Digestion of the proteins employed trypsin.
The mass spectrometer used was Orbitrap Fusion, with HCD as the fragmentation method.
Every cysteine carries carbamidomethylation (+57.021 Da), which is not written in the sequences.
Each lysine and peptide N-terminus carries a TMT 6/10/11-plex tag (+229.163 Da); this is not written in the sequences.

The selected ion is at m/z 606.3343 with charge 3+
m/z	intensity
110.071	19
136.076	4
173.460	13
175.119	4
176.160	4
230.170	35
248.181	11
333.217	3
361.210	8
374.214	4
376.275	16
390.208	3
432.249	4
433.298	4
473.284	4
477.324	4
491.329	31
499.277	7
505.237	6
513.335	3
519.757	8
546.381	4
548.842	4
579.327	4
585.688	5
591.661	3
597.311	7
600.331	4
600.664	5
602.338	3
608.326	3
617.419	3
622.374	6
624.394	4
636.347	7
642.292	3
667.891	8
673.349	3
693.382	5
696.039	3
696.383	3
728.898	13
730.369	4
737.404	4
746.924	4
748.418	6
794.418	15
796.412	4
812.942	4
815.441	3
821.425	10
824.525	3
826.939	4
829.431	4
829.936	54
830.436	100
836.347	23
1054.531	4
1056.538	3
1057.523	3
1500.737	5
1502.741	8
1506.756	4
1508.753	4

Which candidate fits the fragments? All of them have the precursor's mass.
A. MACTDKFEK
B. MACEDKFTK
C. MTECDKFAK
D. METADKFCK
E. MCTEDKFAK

B
The number of matched b and y ions is 5 for A, 11 for B, 3 for C, 3 for D and 3 for E.

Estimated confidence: 0.99
Fragment matches: cleaved tag 230.170, a1+ 333.217, b1+ 361.210, y1+ 376.275, b2+ 432.249, y2+ 477.324, y4++ 491.329, y5++ 548.842, b6++ 597.311, precursor-H2O+++ 600.331, precursor-NH3+++ 600.664, internal-EDK 602.338, y3+ 624.394, y7++ 693.382, y8++ 728.898, b5+ 836.347